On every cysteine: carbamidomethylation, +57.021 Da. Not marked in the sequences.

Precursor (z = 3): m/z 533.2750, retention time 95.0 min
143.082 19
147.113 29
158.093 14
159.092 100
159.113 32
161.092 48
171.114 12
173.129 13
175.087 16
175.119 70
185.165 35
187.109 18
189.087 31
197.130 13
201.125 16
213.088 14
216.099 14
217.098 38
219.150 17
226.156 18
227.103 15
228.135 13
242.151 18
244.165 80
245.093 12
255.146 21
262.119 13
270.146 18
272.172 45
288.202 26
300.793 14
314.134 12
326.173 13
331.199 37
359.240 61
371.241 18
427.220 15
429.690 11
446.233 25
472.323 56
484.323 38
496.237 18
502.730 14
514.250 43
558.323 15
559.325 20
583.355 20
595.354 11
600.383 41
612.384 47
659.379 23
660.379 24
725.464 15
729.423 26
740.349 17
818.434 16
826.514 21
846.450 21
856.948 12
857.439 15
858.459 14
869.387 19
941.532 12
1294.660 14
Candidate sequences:
1. TPDLSPEEEQLALR (0.99)
Mods: none | Monoisotopic mass: 1596.7995 Da | Share of listed intensity explained: 30% | Cleavages seen: 10 of 13 | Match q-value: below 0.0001
Ions assigned:
143.082 19 none
147.113 29 none
158.093 14 y1-NH3
159.092 100 none
159.113 32 none
161.092 48 none
171.114 12 a2
173.129 13 none
175.087 16 none
175.119 70 y1
185.165 35 none
187.109 18 none
189.087 31 none
197.130 13 none
201.125 16 none
213.088 14 none
216.099 14 none
217.098 38 none
219.150 17 none
226.156 18 none
227.103 15 none
228.135 13 none
242.151 18 none
244.165 80 none
245.093 12 none
255.146 21 none
262.119 13 none
270.146 18 none
272.172 45 none
288.202 26 y2
300.793 14 none
314.134 12 b3
326.173 13 int(PDL)
331.199 37 none
359.240 61 y3
371.241 18 none
427.220 15 b4
429.690 11 none
446.233 25 none
472.323 56 y4
484.323 38 none
496.237 18 b5-H2O
502.730 14 none
514.250 43 b5
558.323 15 none
559.325 20 none
583.355 20 y5-NH3
595.354 11 none
600.383 41 y5
612.384 47 none
659.379 23 none
660.379 24 none
725.464 15 none
729.423 26 y6
740.349 17 b7
818.434 16 none
826.514 21 none
846.450 21 none
856.948 12 none
857.439 15 none
858.459 14 y7
869.387 19 b8
941.532 12 none
1294.660 14 none

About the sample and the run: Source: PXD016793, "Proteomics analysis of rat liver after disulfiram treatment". Sample: Rattus norvegicus. Sample details: strain: Sprague-Dawley; material: liver; treatment: disulfiram; dose: 100 mg/kg body weight; medium: standard diet; time: 12 weeks. Digestion enzyme: trypsin. Fragmentation by HCD; spectra measured on Q Exactive.